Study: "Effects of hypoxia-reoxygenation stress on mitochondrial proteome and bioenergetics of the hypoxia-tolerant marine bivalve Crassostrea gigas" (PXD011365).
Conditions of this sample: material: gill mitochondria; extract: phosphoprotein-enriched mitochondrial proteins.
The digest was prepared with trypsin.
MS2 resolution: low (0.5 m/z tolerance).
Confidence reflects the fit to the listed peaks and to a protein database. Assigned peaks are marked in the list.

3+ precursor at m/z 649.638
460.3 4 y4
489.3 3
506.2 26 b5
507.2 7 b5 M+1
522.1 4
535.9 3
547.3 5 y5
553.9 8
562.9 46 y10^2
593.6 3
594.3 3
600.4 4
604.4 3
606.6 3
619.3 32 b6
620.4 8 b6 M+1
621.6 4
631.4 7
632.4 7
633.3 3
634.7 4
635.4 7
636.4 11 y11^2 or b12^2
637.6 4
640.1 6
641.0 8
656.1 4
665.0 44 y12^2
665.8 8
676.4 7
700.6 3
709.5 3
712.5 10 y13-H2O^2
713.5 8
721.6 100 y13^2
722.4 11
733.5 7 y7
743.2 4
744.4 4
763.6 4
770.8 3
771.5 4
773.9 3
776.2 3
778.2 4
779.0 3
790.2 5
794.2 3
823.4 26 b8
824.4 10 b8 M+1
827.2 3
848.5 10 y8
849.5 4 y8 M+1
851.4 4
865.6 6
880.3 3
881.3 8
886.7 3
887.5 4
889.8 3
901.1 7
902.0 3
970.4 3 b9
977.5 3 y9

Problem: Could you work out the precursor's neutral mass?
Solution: From (m/z − 1.00728) × 3 we get 1945.892 Da.

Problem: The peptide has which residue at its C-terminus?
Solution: Lysine (K).

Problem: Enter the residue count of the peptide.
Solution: Residues: 18.

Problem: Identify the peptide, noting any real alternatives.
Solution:
1) ADYGVIGFFEDGESELAK	99%

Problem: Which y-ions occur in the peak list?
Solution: y4, y5, y7, y8, y9, y10, y12 and y13.